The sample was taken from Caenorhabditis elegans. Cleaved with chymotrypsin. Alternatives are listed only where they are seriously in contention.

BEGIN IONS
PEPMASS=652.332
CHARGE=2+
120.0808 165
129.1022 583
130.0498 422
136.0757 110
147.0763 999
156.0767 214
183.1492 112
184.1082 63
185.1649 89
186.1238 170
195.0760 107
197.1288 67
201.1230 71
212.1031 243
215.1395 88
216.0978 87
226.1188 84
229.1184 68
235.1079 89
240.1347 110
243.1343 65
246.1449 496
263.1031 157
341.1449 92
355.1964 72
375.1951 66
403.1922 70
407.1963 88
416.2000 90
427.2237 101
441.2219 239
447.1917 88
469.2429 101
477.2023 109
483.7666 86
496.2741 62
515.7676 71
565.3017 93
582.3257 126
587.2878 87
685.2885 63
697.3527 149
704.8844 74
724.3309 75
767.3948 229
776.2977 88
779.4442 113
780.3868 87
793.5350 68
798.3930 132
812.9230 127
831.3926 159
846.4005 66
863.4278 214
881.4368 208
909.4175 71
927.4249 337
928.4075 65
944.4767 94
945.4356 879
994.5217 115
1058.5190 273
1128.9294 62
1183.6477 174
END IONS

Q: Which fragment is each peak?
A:
| m/z | ion |
|---|---|
| 147.0763 | y1 |
| 945.4356 | b8 |
| 246.1449 | y2 |
| 130.0498 | y1-NH3 |
| 927.4249 | b8-H2O |
| 1058.5190 | b9 |
| 212.1031 | b2 |
| 881.4368 | b8-CH4SO |
| 697.3527 | b6 |
| 798.3930 | b7 |
| 582.3257 | b5 |
| 994.5217 | b9-CH4SO |
| 477.2023 | internal IDTM(ox) |
| 195.0760 | b2-NH3 |
| 469.2429 | b4 |
| 565.3017 | b5-NH3 |
| 341.1449 | b3 |
| 780.3868 | b7-H2O |
| 355.1964 | internal PEK |
| 229.1184 | y2-NH3 |
| 928.4075 | b8-NH3 |
| 184.1082 | a2 |

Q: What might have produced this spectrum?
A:
1. NPEKIDTM(ox)IVQ: confident

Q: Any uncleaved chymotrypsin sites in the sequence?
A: Zero missed sites.

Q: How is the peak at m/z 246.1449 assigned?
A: The identity of the m/z 246.1449 peak is y2: the last 2 residues (VQ), charge 1+.

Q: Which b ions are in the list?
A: b2, b3, b4, b5, b6, b7, b8 and b9.